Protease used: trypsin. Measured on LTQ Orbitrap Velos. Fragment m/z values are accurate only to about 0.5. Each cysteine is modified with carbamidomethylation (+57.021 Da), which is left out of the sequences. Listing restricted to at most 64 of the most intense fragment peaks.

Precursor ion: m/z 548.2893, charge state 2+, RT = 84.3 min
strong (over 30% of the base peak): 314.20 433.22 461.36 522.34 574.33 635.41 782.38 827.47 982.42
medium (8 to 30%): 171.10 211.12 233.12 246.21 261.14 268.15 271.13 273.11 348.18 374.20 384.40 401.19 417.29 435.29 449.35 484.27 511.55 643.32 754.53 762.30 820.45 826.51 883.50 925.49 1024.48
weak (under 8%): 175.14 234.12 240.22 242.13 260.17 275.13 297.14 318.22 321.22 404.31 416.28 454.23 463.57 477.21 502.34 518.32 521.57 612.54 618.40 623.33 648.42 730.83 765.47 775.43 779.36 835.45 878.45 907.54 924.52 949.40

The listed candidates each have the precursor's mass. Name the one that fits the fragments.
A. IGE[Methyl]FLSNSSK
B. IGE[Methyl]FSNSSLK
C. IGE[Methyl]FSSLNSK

A fits best.

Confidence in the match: probable, 90%
Fragment annotation: 171.10 [b2], 234.12 [y2], 297.14 [b3-NH3], 314.20 [b3], 318.22 [y6++], 321.22 [y3], 417.29 [y4-H2O], 433.22 [a4], 435.29 [y4], 461.36 [b4], 522.34 [y5], 574.33 [b5], 618.40 [y6-NH3], 635.41 [y6], 643.32 [b6-H2O], 765.47 [y7-NH3], 775.43 [b7], 782.38 [y7], 907.54 [y8-H2O], 925.49 [y8], 949.40 [b9], 982.42 [y9]